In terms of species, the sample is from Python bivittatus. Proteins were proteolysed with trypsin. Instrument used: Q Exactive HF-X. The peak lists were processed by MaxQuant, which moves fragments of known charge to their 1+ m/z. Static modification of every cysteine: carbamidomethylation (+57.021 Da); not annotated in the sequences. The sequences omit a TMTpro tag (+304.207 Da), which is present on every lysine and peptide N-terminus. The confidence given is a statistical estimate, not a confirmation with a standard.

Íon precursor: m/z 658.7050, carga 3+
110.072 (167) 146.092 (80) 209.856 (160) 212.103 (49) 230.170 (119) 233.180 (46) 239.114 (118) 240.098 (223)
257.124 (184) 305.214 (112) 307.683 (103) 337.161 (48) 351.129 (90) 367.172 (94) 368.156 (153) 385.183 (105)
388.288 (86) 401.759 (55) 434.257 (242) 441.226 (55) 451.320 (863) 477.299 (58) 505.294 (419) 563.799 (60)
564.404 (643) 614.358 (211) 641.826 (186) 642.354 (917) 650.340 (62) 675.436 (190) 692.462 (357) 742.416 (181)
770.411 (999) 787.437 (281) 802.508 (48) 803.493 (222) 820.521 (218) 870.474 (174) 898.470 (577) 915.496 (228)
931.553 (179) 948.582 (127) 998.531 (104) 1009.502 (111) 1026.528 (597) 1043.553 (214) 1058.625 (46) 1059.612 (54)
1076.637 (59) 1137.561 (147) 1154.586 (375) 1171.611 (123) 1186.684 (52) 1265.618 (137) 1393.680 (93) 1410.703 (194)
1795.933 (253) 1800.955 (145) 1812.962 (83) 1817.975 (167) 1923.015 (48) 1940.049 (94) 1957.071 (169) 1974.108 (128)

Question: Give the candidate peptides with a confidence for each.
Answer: EAHQQQQQQLK
Confidence: high, 99%

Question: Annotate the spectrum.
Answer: imm. H (110.072), internal QQ (257.124), whole tag (305.214), internal AHQ (337.161), internal QQQ (385.183), b1 (434.257), b5-NH3++ (441.226), y1 (451.320), a2 (477.299), b2 (505.294), y2 (564.404), a3 (614.358), b8++ (641.826), b3 (642.354), y3-NH3 (675.436), y3 (692.462), a4 (742.416), b4 (770.411), y4-H2O (802.508), y4-NH3 (803.493), y4 (820.521), a5 (870.474), b5 (898.470), y5-NH3 (931.553), y5 (948.582), a6 (998.531), b6-NH3 (1009.502), b6 (1026.528), y6-NH3 (1059.612), y6 (1076.637), b7-NH3 (1137.561), b7 (1154.586), b8-NH3 (1265.618), b9-NH3 (1393.680), b9 (1410.703), precursor (1974.108)

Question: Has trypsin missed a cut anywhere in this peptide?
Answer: No site was missed.